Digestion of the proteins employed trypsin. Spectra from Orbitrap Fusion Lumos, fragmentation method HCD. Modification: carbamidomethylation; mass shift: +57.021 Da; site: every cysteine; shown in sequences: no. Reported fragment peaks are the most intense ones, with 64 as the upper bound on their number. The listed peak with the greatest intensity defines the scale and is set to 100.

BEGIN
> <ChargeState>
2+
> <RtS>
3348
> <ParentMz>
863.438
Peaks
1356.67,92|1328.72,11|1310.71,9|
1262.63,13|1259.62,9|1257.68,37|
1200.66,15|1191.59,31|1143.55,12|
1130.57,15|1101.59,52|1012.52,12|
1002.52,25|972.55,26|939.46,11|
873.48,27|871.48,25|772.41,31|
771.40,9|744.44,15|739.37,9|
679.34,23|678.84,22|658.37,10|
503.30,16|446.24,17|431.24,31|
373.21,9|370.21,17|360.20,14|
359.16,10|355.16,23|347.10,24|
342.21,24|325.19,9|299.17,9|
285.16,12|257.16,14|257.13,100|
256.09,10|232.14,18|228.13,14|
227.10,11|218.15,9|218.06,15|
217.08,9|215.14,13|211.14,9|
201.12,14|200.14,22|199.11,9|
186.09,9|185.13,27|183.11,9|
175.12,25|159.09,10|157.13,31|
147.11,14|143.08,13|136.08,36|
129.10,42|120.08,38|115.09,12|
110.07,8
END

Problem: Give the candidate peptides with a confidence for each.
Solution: AANLPEQMVNNIAQGR (0.99)

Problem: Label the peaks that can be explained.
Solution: {"b3": 257.13, "y12": 1356.67, "y4": 431.24, "y7": 772.41, "y1": 175.12, "y8": 871.48, "y9": 1002.52, "a4": 342.21, "int PEQ": 355.16, "y12++ M+1": 679.34, "y12++": 678.84, "y2": 232.14, "b4": 370.21, "y10": 1130.57, "y3": 360.20, "b2": 143.08, "a2": 115.09, "y6": 658.37, "y11": 1259.62, "int NLP": 325.19, "int ANL": 299.17}

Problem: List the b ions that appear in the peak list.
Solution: b2, b3 and b4.